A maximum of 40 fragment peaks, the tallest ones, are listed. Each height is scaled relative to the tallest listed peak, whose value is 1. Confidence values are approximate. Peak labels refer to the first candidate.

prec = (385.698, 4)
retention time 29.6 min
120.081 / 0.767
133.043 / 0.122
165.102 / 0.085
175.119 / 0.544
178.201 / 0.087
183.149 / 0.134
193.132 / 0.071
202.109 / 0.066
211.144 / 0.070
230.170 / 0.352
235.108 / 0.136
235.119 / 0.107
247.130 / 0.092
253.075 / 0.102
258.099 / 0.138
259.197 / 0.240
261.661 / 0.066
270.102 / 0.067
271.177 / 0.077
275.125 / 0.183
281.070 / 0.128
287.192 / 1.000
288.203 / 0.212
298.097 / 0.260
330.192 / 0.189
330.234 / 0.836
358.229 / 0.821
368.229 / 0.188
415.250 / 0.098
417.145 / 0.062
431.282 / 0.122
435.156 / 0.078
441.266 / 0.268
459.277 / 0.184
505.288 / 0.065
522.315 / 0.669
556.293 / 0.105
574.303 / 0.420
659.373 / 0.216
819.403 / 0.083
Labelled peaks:
y1 +R 175.119
y2 +L 288.203
y3²⁺ +P 193.132
y4 +H 522.315
y4²⁺ 261.661
y5 +H 659.373
y5²⁺ 330.192
y6 +C[Carbamidomethyl] 819.403
b1 +[TMT6plex]-G 287.192
b2 +A 358.229
b3 +T 459.277
b4 +D 574.303
y2-NH3 271.177
y3-NH3 368.229
y4-NH3 505.288
b3-H2O 441.266
b4-H2O 556.293
a1 259.197
a2 330.234
a3 431.282
internal PL-CO 183.149
internal PL 211.144
internal HP 235.119
internal HH-CO 247.130
internal C[Carbamidomethyl]H-CO 270.102
internal HH 275.125
internal C[Carbamidomethyl]H 298.097
internal C[Carbamidomethyl]HH 435.156
F immonium 120.081
C(cam) immonium 133.043
tag ion 230.170
First choice: [TMT6plex]-GATDFC[Carbamidomethyl]HHPLR
ID confidence: confident
Bond coverage: 10 of 10
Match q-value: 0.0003
Observed mass: 1538.763 Da

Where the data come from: Material from Mus musculus was analysed. Sample conditions: run type: fraction series; material: liver; genotype: Hlcs floxed; time: 24 h fasted; tmt mix: eGFP-injected control and iCre-injected Hlcs liver knockout; fraction: 15. enzyme=trypsin. Peptides were fragmented with HCD and the spectra were recorded on Orbitrap Fusion Lumos.